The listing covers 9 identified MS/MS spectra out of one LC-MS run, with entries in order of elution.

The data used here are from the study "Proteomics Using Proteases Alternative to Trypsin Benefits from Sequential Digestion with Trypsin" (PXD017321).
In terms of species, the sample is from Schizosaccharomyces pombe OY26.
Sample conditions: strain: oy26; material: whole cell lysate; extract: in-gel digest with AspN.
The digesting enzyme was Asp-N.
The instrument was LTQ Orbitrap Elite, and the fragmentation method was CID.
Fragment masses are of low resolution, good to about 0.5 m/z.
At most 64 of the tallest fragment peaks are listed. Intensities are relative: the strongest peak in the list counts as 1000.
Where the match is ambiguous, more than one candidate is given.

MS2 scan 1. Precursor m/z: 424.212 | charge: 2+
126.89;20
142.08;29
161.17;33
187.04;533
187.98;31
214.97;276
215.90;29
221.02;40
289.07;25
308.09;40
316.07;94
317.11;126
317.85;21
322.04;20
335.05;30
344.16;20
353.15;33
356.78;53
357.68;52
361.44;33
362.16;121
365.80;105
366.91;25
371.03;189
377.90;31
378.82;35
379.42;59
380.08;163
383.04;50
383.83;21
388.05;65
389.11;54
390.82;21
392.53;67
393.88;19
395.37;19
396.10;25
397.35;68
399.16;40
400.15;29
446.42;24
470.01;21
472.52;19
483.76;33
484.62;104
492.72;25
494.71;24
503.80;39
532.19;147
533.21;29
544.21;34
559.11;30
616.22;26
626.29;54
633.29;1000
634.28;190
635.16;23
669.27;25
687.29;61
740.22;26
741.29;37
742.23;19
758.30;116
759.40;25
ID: DVTDQKAA - 99%
Ions assigned:
y2 161.17
a2 187.04
b2 214.97
y3 289.07
b3 316.07
y6^2 317.11
b7^2 380.08
y5 532.19
y5+i 533.21
b5 559.11
y6-NH3 616.22
y6 633.29
y6+i 634.28
b6-H2O 669.27
b6 687.29
b7-H2O 740.22
b7-NH3 741.29
b7-NH3+i 742.23
b7 758.30
b7+i 759.40

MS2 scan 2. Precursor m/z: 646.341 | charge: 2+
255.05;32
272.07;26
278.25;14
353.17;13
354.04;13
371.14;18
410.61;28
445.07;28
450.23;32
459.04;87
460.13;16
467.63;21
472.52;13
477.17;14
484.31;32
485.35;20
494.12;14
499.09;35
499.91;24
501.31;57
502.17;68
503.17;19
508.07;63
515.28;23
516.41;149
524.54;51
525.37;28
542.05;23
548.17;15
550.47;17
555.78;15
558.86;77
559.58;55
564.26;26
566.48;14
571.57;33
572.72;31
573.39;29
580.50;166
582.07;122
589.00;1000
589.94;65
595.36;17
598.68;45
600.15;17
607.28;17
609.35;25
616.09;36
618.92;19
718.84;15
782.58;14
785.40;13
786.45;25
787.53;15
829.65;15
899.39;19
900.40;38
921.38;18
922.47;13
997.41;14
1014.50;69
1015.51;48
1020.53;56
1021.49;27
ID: DRVLRYNNIE - 99%
Ions assigned:
b2-NH3 255.05
b2 272.07
b7^2 459.04
b4 484.31
b8^2 516.41
y9^2 589.00
b6-NH3 786.45
b6-NH3+i 787.53
b7-NH3 900.40
b8-NH3 1014.50
b8-NH3+i 1015.51
y8 1020.53
y8+i 1021.49

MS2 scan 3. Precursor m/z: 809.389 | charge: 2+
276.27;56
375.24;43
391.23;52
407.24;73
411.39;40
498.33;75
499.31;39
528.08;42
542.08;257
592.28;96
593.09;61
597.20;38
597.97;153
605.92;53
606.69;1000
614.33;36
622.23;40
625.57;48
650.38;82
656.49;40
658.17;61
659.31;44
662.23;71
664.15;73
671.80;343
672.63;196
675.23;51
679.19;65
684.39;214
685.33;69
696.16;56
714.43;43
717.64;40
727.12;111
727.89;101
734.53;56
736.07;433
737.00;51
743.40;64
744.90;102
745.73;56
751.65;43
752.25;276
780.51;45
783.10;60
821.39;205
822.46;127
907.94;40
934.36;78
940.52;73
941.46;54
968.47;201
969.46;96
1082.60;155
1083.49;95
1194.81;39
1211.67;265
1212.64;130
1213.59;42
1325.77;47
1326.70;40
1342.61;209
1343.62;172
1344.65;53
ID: DIIRGEHFNEMKE - 99%
Ions assigned:
y2 276.27
y3 407.24
b4 498.33
b9^2 542.08
b10^2 606.69
y5 650.38
a6 656.49
b11^2 671.80
b6 684.39
b6+i 685.33
b12^2 736.07
y12^2 752.25
b7 821.39
b7+i 822.46
y7 934.36
a8 940.52
b8 968.47
b8+i 969.46
b9 1082.60
b9+i 1083.49
b10 1211.67
b10+i 1212.64
b11 1342.61
b11+i 1343.62

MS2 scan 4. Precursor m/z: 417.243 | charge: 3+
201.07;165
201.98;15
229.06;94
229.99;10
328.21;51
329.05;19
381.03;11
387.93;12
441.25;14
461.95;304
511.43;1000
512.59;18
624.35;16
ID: DIVLGQYVKSK - 90%
Ions assigned:
a2 201.07
b2 229.06
b3 328.21
y8^2 461.95
y9^2 511.43
y5 624.35

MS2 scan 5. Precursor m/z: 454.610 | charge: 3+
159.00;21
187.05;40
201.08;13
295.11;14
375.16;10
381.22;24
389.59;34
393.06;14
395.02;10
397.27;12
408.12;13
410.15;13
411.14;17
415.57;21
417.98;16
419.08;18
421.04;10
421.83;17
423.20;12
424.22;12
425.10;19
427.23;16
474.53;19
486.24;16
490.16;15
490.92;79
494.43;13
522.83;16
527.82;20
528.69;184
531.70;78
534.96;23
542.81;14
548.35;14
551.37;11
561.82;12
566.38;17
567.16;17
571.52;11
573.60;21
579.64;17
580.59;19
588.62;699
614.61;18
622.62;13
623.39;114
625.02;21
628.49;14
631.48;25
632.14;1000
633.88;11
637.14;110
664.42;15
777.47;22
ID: VSNNAVIIKKYL - 99%
Ions assigned:
a2 159.00
b2 187.05
y6^2 389.59
y9^2 531.70
y10^2 588.62
y11^2 632.14
y6 777.47

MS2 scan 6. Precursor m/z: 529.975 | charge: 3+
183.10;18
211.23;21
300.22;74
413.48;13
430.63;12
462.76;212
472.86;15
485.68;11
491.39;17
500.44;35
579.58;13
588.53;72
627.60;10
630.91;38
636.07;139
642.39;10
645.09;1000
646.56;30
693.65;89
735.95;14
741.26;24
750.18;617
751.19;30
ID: DIKYAERISVLPLA - 90%
Ions assigned:
b2-H2O 211.23
y3 300.22
b12^3 462.76
b13^3 500.44
b10^2 588.53
b11-H2O^2 636.07
b11^2 645.09
b12^2 693.65
b13^2 750.18

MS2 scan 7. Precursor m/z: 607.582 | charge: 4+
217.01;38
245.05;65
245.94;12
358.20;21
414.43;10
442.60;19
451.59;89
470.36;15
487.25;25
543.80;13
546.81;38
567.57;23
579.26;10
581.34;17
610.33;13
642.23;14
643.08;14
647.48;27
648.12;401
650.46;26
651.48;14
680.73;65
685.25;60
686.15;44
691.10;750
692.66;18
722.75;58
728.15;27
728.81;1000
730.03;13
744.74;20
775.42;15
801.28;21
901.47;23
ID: DELEIARIQGETFFKTVFRK - 90%
Ions assigned:
b2 245.05
b3 358.20
b4 487.25
y16^3 648.12
y5 650.46
y5+i 651.48
y11^2 680.73
y17^3 691.10
y18^3 728.81
y12^2 744.74
y13^2 801.28

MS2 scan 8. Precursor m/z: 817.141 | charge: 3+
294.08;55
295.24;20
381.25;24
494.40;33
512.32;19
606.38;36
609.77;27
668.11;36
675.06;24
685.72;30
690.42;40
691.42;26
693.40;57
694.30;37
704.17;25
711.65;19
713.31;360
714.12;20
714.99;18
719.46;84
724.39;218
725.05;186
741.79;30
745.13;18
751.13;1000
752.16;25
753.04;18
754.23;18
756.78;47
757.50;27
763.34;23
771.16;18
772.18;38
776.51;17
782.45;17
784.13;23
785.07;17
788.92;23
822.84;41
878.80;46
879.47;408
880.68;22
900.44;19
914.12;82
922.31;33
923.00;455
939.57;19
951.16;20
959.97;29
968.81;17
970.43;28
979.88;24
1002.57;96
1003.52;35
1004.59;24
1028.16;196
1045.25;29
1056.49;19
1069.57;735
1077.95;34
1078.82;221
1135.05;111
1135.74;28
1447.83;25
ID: DITIHPTLSRSLIPVISPITIY - 90%
Ions assigned:
y5 606.38
b12^2 668.11
y6 693.40
b20-H2O^3 713.31
b20^3 719.46
b13^2 724.39
b15^2 822.84
b16^2 879.47
b17^2 923.00
y9 1002.57
y9+i 1003.52
b20-H2O^2 or b20-NH3^2 1069.57
b21^2 1135.05
b13 1447.83

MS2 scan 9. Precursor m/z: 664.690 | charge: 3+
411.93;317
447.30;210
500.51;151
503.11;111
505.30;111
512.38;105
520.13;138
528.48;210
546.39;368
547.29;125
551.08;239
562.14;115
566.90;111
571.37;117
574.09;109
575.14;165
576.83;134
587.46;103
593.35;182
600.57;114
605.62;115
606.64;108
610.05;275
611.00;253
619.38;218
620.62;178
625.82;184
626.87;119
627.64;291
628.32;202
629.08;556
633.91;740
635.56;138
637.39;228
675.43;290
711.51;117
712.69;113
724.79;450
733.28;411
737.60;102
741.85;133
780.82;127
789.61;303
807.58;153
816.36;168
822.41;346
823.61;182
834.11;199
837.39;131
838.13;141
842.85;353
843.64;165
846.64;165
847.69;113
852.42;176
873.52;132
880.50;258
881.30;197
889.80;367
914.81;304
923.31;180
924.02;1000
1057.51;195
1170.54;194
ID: DVSLLTIEEGIFEVKATAG - 99%
Ions assigned:
y8^2 411.93
y5 447.30
y6 546.39
y6+i 547.29
y12^2 625.82
y7 675.43
y14^2 733.28
y15^2 789.61
y8 822.41
y17^2 889.80
b10 1057.51